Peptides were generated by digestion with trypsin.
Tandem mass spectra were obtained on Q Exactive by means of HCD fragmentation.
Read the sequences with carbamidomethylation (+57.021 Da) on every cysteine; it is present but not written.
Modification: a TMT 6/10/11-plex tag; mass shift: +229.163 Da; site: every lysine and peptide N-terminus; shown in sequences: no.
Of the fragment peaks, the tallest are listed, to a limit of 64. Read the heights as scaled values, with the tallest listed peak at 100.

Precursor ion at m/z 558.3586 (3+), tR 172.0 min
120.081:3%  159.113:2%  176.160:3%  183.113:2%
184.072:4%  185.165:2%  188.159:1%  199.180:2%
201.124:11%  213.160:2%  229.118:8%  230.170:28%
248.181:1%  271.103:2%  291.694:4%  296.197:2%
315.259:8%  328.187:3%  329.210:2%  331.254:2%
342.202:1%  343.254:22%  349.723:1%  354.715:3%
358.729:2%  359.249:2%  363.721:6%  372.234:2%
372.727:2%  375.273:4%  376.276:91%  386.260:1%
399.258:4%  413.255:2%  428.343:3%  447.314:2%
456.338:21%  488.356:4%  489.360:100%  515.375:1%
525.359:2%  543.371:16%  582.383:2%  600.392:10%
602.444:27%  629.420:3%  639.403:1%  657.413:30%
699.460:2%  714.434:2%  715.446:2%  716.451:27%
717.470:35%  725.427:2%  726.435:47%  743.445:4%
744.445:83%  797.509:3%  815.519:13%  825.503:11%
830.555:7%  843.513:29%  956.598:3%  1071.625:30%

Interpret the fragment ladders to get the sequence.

The precursor ion (m/z 558.3586, charge 3+) has a neutral mass of 1672.054 Da.

For the y series, read from the C-terminus and start from water plus a proton (19.018):
y1 376.276: +357.258 = K(+229.16)
y2 489.360: +113.084 = L/I
y3 602.444: +113.084 = L/I
y4 717.470: +115.026 = D
y5 830.555: +113.085 = L/I
From the final y ion to the full peptide (MH+): 842.51 = a gap of unknown composition

b series, reading in from the N-terminus, initial value a proton (1.007):
b1 343.254: +342.247 = L/I with the terminal +229.16
b2 456.338: +113.084 = L/I
b3 543.371: +87.033 = S
b4 600.392: +57.021 = G
b5 657.413: +57.021 = G
b6 744.445: +87.032 = S
b7 843.513: +99.068 = V
b8 956.598: +113.085 = L/I
b9 1071.625: +115.027 = D
Last b ion to MH+ minus water: 583.43 = a gap of unknown composition

The matched peptide is LLSGGSVLDIIK, calculated mass 1672.054 Da. The mass differences alone cannot distinguish L from I.

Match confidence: confident, 99%
Peak assignments: y1 at 376.276; y2 at 489.360; y3 at 602.444; y4 at 717.470; y5 at 830.555; b1 at 343.254; b2 at 456.338; b3 at 543.371; b4 at 600.392; b5 at 657.413; b6 at 744.445; b7 at 843.513; b8 at 956.598; b9 at 1071.625; y1-NH3 at 359.249; y4-H2O at 699.460; b3-H2O at 525.359; b4-H2O at 582.383; b5-H2O at 639.403; b6-H2O at 726.435; b7-H2O at 825.503; a1 at 315.259; a2 at 428.343; a3 at 515.375; a5 at 629.420; a6 at 716.451; a7 at 815.519; int(LS-H2O) at 183.113; int(VL-CO) at 185.165; int(LS) at 201.124; int(VL) at 213.160; int(LD) at 229.118; int(VLD) at 328.187; int(LDI) at 342.202; intact tag at 230.170